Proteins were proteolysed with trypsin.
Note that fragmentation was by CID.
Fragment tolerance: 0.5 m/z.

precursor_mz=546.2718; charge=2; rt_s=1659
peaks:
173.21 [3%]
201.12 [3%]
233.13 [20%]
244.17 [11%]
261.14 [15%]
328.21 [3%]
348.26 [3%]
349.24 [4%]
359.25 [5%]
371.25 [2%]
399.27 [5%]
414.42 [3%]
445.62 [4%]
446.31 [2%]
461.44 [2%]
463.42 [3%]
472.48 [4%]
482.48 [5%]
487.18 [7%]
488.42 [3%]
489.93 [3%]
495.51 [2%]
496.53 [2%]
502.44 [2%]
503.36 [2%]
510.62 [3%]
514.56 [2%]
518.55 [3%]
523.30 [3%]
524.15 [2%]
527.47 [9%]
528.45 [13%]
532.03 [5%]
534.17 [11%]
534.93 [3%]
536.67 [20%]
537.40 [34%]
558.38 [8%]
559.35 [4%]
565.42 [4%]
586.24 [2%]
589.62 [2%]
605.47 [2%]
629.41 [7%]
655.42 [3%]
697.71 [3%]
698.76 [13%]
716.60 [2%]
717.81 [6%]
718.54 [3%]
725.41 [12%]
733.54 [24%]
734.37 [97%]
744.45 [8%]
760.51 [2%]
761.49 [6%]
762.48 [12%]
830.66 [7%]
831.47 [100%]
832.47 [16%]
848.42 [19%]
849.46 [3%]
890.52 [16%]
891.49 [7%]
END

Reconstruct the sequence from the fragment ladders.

The neutral mass of the precursor (m/z 546.2718, 2+) is 1090.529 Da.

y ladder (C-terminus first), start = water + proton (19.018):
y2 244.17: +225.15 = possibly K/Q + P (order not shown)
y3 359.25: +115.08 = D
y4 487.18: +127.93 = K/Q
y5 558.38: +71.20 = A
y6 629.41: +71.03 = A
y7 744.45: +115.04 = D
y8 831.47: +87.02 = S
MH+ - last y ion: 260.07 = possibly E + M, or F + L/I, or L/I + M(+15.99), or P + Y (order not shown)

Take a proton (1.007) as the start and read the b series from the N-terminus:
b2 261.14: +260.13 = possibly E + M, or F + L/I, or L/I + M(+15.99), or P + Y (order not shown)
b3 348.26: +87.12 = S
b4 463.42: +115.16 = D
b5 534.17: +70.75 = A
b6 605.47: +71.30 = A
b7 733.54: +128.07 = K/Q
b8 848.42: +114.88 = D
Step from the last b ion to MH+ less water: 225.11 = possibly K/Q + P (order not shown)

Reading, N- to C-terminus: <260.13>SDAA(K/Q)D<225.15> (unresolved stretches are given as masses).

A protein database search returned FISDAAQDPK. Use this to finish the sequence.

FI accounts for the 260.13 gap (calc. 260.152).
PK accounts for the 225.15 gap (calc. 225.148).
The whole peptide comes to 1090.529 Da, against 1090.529 measured.

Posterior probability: 99%
Ions assigned: 831.47 y8 | 537.40 precursor-18^2 | 733.54 b7 | 233.13 a2 | 848.42 b8 | 832.47 y8 iso1 | 261.14 b2 | 534.17 b5 | 244.17 y2 | 558.38 y5 | 744.45 y7 | 487.18 y4 | 629.41 y6 | 359.25 y3 | 559.35 y5 iso1 | 849.46 b8 iso1 | 348.26 b3 | 463.42 b4 | 605.47 b6